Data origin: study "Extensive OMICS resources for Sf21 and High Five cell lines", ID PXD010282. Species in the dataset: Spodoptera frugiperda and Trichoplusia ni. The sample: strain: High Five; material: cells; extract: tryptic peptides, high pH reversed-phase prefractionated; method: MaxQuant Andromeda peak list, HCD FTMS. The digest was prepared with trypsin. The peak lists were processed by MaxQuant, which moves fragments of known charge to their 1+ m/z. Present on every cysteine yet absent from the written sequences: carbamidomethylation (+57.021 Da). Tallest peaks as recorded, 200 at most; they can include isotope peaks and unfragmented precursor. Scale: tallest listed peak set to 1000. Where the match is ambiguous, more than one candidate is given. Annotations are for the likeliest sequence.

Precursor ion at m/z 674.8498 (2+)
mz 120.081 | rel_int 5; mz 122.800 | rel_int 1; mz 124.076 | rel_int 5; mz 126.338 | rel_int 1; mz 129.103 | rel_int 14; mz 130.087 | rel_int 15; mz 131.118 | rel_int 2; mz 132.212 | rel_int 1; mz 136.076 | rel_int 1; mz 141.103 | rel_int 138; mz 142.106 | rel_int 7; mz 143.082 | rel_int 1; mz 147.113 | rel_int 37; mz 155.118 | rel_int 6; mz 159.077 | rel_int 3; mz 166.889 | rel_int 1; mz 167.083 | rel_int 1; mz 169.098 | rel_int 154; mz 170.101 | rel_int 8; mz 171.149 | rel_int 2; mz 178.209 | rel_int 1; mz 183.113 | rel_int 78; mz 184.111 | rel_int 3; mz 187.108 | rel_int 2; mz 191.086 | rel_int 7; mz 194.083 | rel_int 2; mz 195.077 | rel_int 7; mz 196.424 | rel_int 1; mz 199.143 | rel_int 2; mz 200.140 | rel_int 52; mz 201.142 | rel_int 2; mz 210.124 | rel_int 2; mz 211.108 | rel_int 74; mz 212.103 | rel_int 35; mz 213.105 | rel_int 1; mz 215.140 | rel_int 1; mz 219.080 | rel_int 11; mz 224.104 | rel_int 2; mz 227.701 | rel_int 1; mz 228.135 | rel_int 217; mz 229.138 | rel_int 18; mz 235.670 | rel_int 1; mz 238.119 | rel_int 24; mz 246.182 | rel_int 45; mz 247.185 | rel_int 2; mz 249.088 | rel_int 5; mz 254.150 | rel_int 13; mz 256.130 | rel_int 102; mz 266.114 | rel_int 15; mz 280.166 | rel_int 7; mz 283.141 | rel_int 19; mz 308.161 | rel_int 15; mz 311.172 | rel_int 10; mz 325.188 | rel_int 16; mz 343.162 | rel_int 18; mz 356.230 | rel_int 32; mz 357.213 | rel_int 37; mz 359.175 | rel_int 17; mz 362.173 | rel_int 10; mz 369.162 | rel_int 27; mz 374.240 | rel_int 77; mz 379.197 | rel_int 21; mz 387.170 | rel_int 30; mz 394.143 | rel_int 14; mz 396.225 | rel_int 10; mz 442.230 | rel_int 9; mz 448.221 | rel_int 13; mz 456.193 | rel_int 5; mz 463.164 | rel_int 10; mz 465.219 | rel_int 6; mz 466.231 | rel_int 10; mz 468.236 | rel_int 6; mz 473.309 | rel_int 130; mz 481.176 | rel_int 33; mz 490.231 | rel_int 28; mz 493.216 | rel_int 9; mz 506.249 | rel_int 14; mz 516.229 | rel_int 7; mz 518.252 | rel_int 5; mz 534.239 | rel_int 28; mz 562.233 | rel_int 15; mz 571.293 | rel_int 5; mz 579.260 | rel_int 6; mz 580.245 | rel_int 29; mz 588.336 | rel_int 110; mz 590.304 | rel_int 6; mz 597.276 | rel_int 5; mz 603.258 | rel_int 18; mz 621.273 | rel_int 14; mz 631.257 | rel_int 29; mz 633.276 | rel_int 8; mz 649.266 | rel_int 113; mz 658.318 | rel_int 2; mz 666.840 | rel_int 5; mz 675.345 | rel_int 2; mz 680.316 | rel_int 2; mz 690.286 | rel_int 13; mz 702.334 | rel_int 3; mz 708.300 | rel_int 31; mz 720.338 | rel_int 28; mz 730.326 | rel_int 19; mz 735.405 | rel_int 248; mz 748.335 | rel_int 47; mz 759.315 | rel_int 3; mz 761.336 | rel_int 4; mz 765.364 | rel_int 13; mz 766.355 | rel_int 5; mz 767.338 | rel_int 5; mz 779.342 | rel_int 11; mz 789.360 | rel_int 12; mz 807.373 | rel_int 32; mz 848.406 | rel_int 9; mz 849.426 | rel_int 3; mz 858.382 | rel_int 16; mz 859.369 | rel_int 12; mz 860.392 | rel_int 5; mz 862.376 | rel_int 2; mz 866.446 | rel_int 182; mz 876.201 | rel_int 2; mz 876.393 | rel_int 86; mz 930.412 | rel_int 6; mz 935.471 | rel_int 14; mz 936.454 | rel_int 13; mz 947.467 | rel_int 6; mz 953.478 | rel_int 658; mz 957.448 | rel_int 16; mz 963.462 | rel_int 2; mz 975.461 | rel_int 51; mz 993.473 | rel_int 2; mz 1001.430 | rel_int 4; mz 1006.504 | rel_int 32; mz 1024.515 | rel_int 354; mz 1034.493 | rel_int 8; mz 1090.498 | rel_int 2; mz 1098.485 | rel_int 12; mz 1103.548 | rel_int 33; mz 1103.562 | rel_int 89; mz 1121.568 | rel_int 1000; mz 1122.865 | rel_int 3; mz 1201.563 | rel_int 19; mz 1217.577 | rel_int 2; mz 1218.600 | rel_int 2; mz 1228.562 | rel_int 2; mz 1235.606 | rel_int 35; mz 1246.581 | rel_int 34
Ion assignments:
y1: 147.113
y2: 246.182
y3: 374.240
y4: 473.309
y5: 588.336
y6: 735.405
y7: 866.446
y8: 953.478
y9: 1024.515
y10: 1121.568
y11: 1235.606
b2: 228.135
b3: 325.188
b4: 396.225
b8: 876.393
b9: 975.461
y1-H2O: 129.103
y1-NH3: 130.087
y3-H2O: 356.230
y3-NH3: 357.213
y7-NH3: 849.426
y8-H2O: 935.471
y8-NH3: 936.454
y8-H2O++: 468.236
y9-H2O: 1006.504
y10-H2O: 1103.562
b2-H2O: 210.124
b2-NH3: 211.108
b3-NH3: 308.161
b4-NH3: 379.197
b5-NH3: 466.231
b6-NH3: 597.276
b8-H2O: 858.382
b8-NH3: 859.369
b9-H2O: 957.448
a2: 200.140
a9: 947.467
int PA-CO: 141.103
int AS: 159.077
int PA: 169.098
int SM-CO: 191.086
int NP: 212.103
int SM: 219.080
int PAS-H2O: 238.119
int PAS: 256.130
int NPA: 283.141
int DVQ: 343.162
int FDV: 362.173
int PASM: 387.170
int MFD: 394.143
int DVQV: 442.230
int SMFD: 481.176
int FDVQ: 490.231
int MFDV: 493.216
int PASMF: 534.239
int PASMFD: 649.266
imm(F): 120.081
int PA-CO isotope: 142.106
int PA isotope: 170.101
a2 isotope: 201.142
int NP isotope: 213.105
b2 isotope: 229.138
y2 isotope: 247.185
Peptide candidates:
#1 INPASMFDVQVK (very high, 99%)
Formula: C60H97N15O18S
Precursor error: -0.5 ppm
Intensity explained: 85%
Cleavages seen: 11 of 11
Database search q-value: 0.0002
Observed mass: 1347.685 Da
Order taken from the database: none